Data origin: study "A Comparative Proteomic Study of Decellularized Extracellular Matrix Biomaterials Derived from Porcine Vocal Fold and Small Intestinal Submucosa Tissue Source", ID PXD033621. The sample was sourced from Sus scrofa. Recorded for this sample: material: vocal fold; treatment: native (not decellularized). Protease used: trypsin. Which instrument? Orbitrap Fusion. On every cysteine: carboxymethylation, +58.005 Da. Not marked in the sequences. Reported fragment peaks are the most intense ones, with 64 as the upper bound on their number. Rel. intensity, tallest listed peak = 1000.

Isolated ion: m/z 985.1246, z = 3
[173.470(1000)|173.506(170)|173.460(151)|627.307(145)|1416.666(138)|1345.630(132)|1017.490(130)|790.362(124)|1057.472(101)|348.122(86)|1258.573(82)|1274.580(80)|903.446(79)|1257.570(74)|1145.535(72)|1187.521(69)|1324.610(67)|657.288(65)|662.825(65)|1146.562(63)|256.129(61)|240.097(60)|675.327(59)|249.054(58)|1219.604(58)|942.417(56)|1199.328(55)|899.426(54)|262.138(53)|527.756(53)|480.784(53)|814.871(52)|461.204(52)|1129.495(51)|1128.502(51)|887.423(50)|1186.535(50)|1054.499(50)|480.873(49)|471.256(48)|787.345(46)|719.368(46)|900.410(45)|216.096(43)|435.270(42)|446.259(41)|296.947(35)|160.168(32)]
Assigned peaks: 446.259 (y_4), 675.327 (y_6), 790.362 (y_7), 903.446 (y_8), 1017.490 (y_9), 1145.535 (y_10), 1274.580 (y_11), 1345.630 (y_12), 1416.666 (y_13), 249.054 (b_2), 348.122 (b_3), 461.204 (b_4), 1128.502 (y_10-NH3), 1257.570 (y_11-NH3), 899.426 (y_17-H2O²⁺), 1129.495 (y_10-NH3 iso1), 1258.573 (y_11-NH3 iso1)
Best candidate: SCVLFNCAALASQIAAEQNLDNDEGLK [probable, 90%]
Modifications: only the fixed ones
Molecular formula: C123H197N33O47S2
Monoisotopic mass: 2952.3481 Da
Share of listed intensity explained: 32%
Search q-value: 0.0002
Neutral mass: 2952.352 Da
Residues whose order the peaks leave open: S1-C2, F5-I14, N22-D23, E24-K27